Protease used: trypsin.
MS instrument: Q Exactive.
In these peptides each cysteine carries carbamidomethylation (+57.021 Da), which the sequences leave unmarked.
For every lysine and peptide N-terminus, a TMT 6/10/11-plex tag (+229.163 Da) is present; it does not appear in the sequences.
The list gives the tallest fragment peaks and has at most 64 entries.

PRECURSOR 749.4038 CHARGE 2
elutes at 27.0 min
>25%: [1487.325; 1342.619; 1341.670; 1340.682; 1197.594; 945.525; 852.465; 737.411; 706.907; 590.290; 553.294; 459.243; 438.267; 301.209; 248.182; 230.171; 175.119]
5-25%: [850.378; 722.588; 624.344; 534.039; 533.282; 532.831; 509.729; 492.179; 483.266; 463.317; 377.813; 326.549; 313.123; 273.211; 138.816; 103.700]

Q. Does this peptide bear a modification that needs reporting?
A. No reportable modification.

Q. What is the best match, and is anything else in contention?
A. AHDALVEVCVR
Conf.: high, 99%

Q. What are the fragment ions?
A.
* 175.119 = y1
* 230.171 = cleaved tag
* 273.211 = a1
* 301.209 = b1
* 438.267 = b2
* 483.266 = b7^2
* 533.282 = y4
* 553.294 = b3
* 590.290 = y10-H2O^2
* 737.411 = b5
* 945.525 = y8
* 1197.594 = y10